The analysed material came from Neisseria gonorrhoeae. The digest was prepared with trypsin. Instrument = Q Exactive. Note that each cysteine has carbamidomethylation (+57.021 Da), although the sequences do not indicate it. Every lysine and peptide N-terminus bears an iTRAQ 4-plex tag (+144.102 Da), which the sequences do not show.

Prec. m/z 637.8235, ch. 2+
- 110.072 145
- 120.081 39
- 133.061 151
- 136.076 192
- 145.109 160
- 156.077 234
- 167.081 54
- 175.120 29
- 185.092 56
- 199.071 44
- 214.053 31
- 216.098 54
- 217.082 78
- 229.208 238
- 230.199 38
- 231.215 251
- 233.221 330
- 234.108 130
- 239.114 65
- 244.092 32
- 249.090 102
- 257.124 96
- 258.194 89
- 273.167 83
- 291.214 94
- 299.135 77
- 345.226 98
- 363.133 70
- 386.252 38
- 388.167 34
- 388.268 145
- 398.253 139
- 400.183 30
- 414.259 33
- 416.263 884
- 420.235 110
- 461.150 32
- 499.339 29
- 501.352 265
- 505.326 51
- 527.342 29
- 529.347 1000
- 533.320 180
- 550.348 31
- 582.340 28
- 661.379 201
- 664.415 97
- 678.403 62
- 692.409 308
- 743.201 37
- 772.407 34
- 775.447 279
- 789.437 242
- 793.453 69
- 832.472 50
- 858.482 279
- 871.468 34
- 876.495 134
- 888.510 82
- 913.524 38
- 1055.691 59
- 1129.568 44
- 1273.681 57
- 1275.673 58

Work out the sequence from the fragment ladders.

In neutral form, the 2+ precursor at m/z 637.8235 has a mass of 1273.632 Da.

Reading the b ions from the N-terminus, with a proton (1.007) as the start:
b1 258.194: +257.187 = L/I with the terminal +144.10
b2 345.226: +87.032 = S
b3 416.263: +71.037 = A
b4 529.347: +113.084 = L/I
b5 692.409: +163.062 = Y
b6 793.453: +101.044 = T
From the last b ion to the whole peptide (MH+, less water): 463.18 = a gap (residues unknown)

These steps get as far as LSALYT[463.18], leaving the gaps open. L = Leu or Ile.

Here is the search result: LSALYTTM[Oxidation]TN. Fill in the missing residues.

463.18 Da is TM[Oxidation]TN, whose residues add up to 463.174.
Peptide mass: 1273.635 Da (calculated).

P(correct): 0.99
Peak assignments: 133.061: y1 | 234.108: y2 | 258.194: b1 | 345.226: b2 | 416.263: b3 | 529.347: b4 | 692.409: b5 | 793.453: b6 | 216.098: y2-H2O | 217.082: y2-NH3 | 363.133: y3-H2O | 398.253: b3-H2O | 775.447: b6-H2O | 876.495: b7-H2O | 230.199: a1 | 388.268: a3 | 501.352: a4 | 664.415: a5 | 249.090: internal TM[Oxidation] | 136.076: Imm-Y | 145.109: whole tag
Probably co-isolated: QFLQQVMTH/2 at m/z 638.34, with 156.077: y1 | 257.124: y2 | 388.167: y3 | 420.235: b2 | 533.320: b3 | 661.379: b4 | 789.437: b5 | 888.510: b6